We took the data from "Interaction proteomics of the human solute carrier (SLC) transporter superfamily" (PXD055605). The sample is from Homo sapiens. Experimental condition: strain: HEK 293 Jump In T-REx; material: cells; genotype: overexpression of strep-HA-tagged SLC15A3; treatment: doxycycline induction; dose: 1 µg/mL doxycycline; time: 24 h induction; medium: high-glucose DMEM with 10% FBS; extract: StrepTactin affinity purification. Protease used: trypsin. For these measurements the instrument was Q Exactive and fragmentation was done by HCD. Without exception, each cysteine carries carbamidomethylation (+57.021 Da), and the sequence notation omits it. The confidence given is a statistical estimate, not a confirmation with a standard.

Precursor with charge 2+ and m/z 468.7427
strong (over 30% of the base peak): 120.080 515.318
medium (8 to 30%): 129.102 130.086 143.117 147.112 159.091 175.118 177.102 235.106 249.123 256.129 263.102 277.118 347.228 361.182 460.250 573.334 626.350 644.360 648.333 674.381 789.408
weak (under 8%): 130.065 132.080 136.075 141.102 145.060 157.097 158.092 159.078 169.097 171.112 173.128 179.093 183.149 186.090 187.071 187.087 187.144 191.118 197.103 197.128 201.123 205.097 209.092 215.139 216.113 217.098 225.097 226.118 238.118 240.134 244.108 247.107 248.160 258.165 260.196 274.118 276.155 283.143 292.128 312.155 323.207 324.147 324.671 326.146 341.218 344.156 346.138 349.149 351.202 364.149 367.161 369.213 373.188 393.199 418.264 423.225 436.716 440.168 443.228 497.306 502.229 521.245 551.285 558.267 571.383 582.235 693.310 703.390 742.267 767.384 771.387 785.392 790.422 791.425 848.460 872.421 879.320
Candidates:
1. FDTLVGER, probability 99%
Elemental formula: C41H65N11O14
Cleavages seen: 6 of 7
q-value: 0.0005
Precursor neutral mass: 935.471 Da
Residues the ladder does not order: G6-E7
Peaks accounted for: 120.08 [imm F]; 158.09 [y1-17]; 175.12 [y1]; 235.11 [a2]; 263.10 [b2]; 344.16 [y3-17]; 346.14 [b3-18]; 361.18 [y3]; 364.15 [b3]; 443.23 [y4-17]; 460.25 [y4]; 573.33 [y5]; 674.38 [y6]; 789.41 [y7]